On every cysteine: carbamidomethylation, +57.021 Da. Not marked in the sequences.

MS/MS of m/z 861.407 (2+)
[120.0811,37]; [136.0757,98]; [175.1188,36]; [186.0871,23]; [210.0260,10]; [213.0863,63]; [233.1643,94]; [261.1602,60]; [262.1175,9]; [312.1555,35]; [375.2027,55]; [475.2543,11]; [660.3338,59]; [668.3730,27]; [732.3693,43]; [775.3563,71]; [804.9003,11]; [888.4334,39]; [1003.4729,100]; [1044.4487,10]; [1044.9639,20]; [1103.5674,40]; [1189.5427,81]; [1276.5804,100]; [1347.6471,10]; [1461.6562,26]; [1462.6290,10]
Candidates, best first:
1. IFNASWDIDGQAQEK: firm
Modified residues: none; Calculated mass: 1720.8057 Da; Explained intensity: 65%; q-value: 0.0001; Species: Pseudomonas putida; Stretches of unproven order: I1-F2, G10-Q11, A12-K15
Ions assigned:
mz,ion
475.2543,y4
660.3338,y6
775.3563,y7
888.4334,y8
1003.4729,y9
1189.5427,y10
1276.5804,y11
1461.6562,y13
261.1602,b2
375.2027,b3
233.1643,a2
186.0871,internal NA
262.1175,internal FN
120.0811,imm. F

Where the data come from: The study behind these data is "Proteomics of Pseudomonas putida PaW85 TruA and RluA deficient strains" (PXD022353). The material is from Pseudomonas putida KT2440. The sample was digested using trypsin. Instrument = LTQ Orbitrap XL.